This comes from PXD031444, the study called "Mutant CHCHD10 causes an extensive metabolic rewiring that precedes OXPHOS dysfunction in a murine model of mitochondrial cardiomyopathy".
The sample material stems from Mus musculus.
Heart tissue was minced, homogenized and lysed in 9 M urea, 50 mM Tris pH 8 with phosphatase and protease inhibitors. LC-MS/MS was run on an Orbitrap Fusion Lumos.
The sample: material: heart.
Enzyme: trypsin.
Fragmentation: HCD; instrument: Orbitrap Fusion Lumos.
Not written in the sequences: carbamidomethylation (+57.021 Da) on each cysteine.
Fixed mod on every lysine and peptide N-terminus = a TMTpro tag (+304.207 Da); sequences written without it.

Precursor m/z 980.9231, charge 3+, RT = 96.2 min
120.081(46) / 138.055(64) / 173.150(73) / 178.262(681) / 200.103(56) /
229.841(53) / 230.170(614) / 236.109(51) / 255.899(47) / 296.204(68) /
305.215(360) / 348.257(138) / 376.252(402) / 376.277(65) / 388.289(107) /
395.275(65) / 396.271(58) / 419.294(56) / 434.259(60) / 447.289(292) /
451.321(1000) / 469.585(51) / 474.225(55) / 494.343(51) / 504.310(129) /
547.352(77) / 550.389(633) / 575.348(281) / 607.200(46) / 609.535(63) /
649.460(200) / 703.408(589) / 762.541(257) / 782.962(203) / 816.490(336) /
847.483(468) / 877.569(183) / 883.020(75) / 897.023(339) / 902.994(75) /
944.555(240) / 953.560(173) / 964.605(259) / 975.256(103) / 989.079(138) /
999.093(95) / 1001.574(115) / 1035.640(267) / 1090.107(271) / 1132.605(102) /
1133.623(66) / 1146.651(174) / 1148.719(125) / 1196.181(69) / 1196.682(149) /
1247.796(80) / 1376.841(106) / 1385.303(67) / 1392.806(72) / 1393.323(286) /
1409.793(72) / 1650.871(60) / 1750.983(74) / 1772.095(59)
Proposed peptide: AAGAQIQGMKEVLASDLVVK (99%)
Mods: only the fixed ones; Molecular formula: C112[13C]21H229N27[15N]6O37S; Monoisotopic mass: 2939.7299 Da; Mass error: +6.0 ppm; Share of listed intensity explained: 71%; Bonds covered: 19 of 19; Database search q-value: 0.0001; Order not shown by the fragments: none
Peaks accounted for: 200.10 is AQ internal; 305.22 is tag ion; 348.26 is a1; 376.25 is b1; 419.29 is a2; 447.29 is b2; 451.32 is y1; 504.31 is b3; 547.35 is a4; 550.39 is y2; 575.35 is b4; 649.46 is y3; 703.41 is b5; 762.54 is y4; 782.96 is b10²⁺; 816.49 is b6; 847.48 is b11²⁺; 877.57 is y5; 897.02 is b12²⁺; 944.56 is b7; 953.56 is b13²⁺; 964.61 is y6; 989.08 is b14²⁺; 1001.57 is b8; 1035.64 is y7; 1090.11 is b16²⁺; 1132.61 is b9; 1146.65 is b17²⁺; 1148.72 is y8; 1196.18 is b18²⁺; 1196.68 is b18²⁺+i; 1247.80 is y9; 1376.84 is y10